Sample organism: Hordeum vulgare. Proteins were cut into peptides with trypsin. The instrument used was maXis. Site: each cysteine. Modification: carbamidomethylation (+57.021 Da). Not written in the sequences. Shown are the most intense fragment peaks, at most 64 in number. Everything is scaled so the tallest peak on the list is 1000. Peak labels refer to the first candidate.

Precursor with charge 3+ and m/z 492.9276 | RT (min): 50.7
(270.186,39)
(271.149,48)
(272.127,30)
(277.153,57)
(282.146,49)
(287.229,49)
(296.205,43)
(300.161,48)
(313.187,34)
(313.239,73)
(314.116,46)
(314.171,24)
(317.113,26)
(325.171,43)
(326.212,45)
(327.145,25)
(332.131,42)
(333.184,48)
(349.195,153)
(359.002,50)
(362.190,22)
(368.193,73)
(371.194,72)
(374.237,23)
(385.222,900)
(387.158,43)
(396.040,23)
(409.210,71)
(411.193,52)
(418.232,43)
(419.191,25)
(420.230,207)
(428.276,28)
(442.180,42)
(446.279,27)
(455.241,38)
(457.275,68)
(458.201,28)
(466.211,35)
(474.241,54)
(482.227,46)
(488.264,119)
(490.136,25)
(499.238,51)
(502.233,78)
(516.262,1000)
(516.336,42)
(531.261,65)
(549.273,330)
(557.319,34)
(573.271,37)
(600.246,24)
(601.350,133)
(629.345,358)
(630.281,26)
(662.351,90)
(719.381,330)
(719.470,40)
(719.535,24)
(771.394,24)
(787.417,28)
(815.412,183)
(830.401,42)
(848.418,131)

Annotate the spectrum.
314.171 is int LEA, 332.131 is int EAM, 349.195 is y_3, 368.193 is b_3-NH3, 371.194 is int GLEA, 385.222 is b_3, 420.230 is y_4, 488.264 is a_4, 499.238 is b_4-NH3, 516.262 is b_4, 531.261 is y_5-H2O, 549.273 is y_5, 601.350 is a_5, 629.345 is b_5, 662.351 is y_6, 719.381 is y_7, 787.417 is a_7, 815.412 is b_7, 830.401 is y_8-H2O, 848.418 is y_8

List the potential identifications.
RIDMIEGLEAMAK - 99%

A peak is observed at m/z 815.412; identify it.
Peak m/z 815.412 -> b_7: the first 7 residues (RIDMIEG), charge 1+.

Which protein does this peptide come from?
Lysine--tRNA ligase (LOC123452731, A0A8I6YKZ9), residues 424 to 436.